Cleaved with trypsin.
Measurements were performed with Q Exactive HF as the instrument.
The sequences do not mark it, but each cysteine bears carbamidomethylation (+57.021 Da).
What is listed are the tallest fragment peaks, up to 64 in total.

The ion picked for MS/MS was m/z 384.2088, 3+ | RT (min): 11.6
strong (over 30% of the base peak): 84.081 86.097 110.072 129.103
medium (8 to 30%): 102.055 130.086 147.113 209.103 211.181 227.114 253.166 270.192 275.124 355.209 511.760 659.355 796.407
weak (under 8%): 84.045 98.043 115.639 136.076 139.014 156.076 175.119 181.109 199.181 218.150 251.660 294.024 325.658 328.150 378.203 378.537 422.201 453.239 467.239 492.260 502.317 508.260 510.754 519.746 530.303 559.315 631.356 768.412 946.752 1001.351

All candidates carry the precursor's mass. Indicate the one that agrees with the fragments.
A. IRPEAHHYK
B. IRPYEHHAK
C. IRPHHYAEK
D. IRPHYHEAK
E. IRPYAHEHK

IRPYEHHAK, choice B.

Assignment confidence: firm, 99%
Assigned peaks:
| m/z | ion |
|---|---|
| 110.07 | immonium H |
| 84.08 | immonium K-NH3 |
| 86.10 | immonium L/I |
| 129.10 | y1-H2O |
| 147.11 | y1 |
| 253.17 | b2-NH3 |
| 796.41 | b6 |
| 659.36 | b5 |
| 209.10 | int. HA |
| 130.09 | y1-NH3 |
| 270.19 | b2 |
| 355.21 | y3 |
| 102.06 | immonium E |
| 275.12 | int. HH |
| 218.15 | y2 |
| 467.24 | b7++ |
| 136.08 | immonium Y |
| 84.05 | immonium E-H2O |
| 631.36 | a5 |
| 181.11 | int. HA-CO |
| 530.30 | b4 |
| 175.12 | b3-H2O++ |
| 378.54 | parent-NH3+++ |
| 510.75 | y8-NH3++ |
| 492.26 | y4 |
| 378.20 | parent-H2O+++ |
| 768.41 | a6 |